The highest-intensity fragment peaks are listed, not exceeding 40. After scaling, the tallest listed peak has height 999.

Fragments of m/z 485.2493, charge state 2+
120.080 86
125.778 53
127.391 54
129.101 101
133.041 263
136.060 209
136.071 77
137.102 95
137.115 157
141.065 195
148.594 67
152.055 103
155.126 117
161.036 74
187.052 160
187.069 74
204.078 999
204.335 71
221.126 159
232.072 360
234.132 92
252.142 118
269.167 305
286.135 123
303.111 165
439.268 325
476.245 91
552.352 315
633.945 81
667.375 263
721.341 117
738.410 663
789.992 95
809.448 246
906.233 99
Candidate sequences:
- C(+57.02)AADLGLNK(+8.01), 0.99
Theoretical neutral mass: 968.4841 Da; Explained intensity: 70%; Organism: Homo sapiens; Measured neutral mass: 968.484 Da; Stretches of unproven order: G6-L7
Ion assignments: 133.041 = a1, 137.115 = y1-18, 155.126 = y1, 187.069 = int AD, 204.078 = a2, 232.072 = b2, 252.142 = y2-17, 269.167 = y2, 286.135 = int DLG, 303.111 = b3, 439.268 = y4, 476.245 = p-18^2+, 552.352 = y5, 667.375 = y6, 738.410 = y7, 809.448 = y8

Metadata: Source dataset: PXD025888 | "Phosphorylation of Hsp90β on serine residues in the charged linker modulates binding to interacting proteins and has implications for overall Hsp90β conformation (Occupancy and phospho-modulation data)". Sample source (organism): Homo sapiens. The spectra were recorded on Orbitrap Fusion.